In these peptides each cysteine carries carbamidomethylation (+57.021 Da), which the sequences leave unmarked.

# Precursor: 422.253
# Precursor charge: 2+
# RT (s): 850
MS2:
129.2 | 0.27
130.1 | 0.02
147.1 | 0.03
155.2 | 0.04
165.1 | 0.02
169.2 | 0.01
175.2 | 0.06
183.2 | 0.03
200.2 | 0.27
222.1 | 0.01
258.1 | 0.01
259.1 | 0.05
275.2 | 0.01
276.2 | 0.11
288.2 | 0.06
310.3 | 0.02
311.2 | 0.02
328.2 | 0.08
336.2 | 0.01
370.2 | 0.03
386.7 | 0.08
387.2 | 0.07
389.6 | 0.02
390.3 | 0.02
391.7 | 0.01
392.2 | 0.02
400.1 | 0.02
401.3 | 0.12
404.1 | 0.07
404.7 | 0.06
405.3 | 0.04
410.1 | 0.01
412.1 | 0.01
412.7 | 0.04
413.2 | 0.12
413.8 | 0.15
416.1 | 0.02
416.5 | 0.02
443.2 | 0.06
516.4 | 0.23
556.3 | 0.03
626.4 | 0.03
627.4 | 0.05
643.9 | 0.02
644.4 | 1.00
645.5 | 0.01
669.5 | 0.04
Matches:
#1 AKQDILR - 99%
Mods: none; Molecular formula: C36H66N12O11; Monoisotopic mass: 842.4974 Da; Bonds covered: 6 of 6; Species: Prymnesium parvum
Assigned peaks:
175.2	y1
288.2	y2
401.3	y3
516.4	y4
644.4	y5
386.7	y6++
200.2	b2
328.2	b3
443.2	b4
556.3	b5
669.5	b6
626.4	y5-H2O
627.4	y5-NH3
183.2	b2-NH3
413.2	prec-H2O++
645.5	y5 isotope

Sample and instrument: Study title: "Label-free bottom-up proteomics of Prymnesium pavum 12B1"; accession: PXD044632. The sample was sourced from Prymnesium parvum. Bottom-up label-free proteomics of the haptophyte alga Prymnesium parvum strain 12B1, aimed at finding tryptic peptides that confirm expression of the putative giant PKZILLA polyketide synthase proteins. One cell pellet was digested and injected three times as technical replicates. Experimental condition: strain: 12B1; material: lyophilized cell pellet; extract: tryptic peptides (urea/SDS lysate). The sample was digested using trypsin. Recorded with CID fragmentation (instrument: Orbitrap Fusion). Fragment masses are of low resolution, good to about 0.5 m/z.